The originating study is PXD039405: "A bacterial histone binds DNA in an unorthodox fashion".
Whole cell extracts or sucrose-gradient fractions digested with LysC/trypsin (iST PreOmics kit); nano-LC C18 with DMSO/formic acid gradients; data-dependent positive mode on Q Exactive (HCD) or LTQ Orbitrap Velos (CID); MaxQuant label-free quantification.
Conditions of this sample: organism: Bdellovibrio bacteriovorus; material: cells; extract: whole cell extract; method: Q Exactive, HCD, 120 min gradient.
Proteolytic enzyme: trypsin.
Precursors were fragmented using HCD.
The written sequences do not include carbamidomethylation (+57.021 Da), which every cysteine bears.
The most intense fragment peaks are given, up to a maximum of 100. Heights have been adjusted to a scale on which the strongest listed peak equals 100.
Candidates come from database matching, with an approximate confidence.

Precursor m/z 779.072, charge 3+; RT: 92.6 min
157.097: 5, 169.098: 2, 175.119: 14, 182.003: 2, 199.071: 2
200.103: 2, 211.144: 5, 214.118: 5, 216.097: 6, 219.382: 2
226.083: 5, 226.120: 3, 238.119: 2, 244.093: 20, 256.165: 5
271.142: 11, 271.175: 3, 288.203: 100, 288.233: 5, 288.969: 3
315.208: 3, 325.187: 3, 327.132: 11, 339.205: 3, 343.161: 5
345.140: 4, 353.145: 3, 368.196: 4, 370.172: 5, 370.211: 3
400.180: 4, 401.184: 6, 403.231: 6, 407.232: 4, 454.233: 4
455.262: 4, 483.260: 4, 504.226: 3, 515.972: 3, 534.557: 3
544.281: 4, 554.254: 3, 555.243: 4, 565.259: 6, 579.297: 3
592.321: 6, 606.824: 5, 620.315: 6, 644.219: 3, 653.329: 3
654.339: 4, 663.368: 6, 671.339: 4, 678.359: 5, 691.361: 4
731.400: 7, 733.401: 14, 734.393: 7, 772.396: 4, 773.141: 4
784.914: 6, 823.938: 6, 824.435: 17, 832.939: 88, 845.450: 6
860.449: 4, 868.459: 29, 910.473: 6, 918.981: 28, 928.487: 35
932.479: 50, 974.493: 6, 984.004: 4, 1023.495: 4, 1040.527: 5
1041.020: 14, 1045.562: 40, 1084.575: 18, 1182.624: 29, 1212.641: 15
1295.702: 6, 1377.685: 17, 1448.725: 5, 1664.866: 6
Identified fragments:
- 175.12: y1
- 288.20: y2
- 403.23: y3
- 731.40: y7
- 845.45: y8
- 932.48: y9
- 1045.56: y10
- 1182.62: y11
- 1295.70: y12
- 1664.87: y16
- 832.94: y16^2+
- 868.46: y17^2+
- 918.98: y18^2+
- 1040.53: y20^2+
- 157.10: b2
- 256.17: b3
- 370.21: b4
- 671.34: b7
- 271.18: y2-NH3
- 823.94: y16-H2O^2+
- 824.44: y16-NH3^2+
- 910.47: y18-NH3^2+
- 974.49: y19-H2O^2+
- 653.33: b7-H2O
- 169.10: int(AP)
- 214.12: int(VN)
- 216.10: int(NT)
- 226.08: int(NE-H2O)
- 244.09: int(NE)
- 271.14: int(GVN)
- 327.13: int(NET-H2O)
- 343.16: int(VNE)
- 345.14: int(NET)
- 370.17: int(PTGN)
- 400.18: int(GVNE)
- 620.32: int(PTGNLH)
Rank 1: VGVNETAPTGNLHLSNTGAVDLR
Confidence: confident
Formula: C98H163N31O35
Monoisotopic mass: 2334.1928 Da
Share of listed intensity explained: 67%
From protein: Peptidase S74 (B9G79_03075, A0A1Z3N571)
Residues: 810-832
Species: Bdellovibrio bacteriovorus
Order not fixed by the main ion series: V1-G2, P8-N11, T17-V20